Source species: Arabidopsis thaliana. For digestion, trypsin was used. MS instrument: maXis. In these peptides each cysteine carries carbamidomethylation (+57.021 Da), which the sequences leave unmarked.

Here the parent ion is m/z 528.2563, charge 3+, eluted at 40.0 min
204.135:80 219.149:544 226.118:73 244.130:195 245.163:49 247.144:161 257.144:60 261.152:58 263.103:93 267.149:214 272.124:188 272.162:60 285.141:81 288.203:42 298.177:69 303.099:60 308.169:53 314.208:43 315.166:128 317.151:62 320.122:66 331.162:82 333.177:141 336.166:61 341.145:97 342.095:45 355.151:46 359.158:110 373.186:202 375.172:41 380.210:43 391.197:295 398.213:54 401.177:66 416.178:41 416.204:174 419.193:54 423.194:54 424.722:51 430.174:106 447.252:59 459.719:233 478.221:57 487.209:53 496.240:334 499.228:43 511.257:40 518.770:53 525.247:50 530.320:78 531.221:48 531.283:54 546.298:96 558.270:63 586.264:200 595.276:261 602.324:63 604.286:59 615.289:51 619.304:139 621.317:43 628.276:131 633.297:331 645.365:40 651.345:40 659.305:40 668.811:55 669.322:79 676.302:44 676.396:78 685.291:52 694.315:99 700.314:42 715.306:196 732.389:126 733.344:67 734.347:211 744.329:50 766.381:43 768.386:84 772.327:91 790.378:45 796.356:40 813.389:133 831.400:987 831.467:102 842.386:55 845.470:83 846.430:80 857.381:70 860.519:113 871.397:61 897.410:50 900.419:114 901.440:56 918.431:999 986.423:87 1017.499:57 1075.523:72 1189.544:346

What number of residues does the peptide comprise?
The peptide is 14 residues long.

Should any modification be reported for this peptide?
Yes. Present: deamidation on N4.

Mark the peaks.
204.135 y2 | 219.149 a2 | 226.118 internal-GVS-H2O | 244.130 internal-GVS | 247.144 b2 | 263.103 internal-FN(+0.98) | 272.124 internal-N(+0.98)GV | 315.166 y3-H2O | 317.151 y5^2+ | 320.122 internal-FN(+0.98)G | 333.177 y3 | 336.166 internal-PTH | 359.158 internal-N(+0.98)GVS | 416.204 y7^2+ | 419.193 internal-FN(+0.98)GV | 430.174 internal-HYE | 459.719 y8^2+ | 496.240 y4 | 499.228 internal-PTHY | 531.221 internal-THYE | 595.276 y11^2+ | 615.289 y5-H2O | 628.276 internal-PTHYE | 633.297 y5 | 668.811 y12^2+ | 685.291 internal-PTHYEG | 733.344 y13-H2O^2+ | 734.347 y6 | 813.389 y7-H2O | 831.400 y7 | 900.419 y8-H2O | 918.431 y8 | 1017.499 y9 | 1189.544 y11

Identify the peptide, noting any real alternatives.
VFFN(+0.98)GVSPTHYEGK, 98%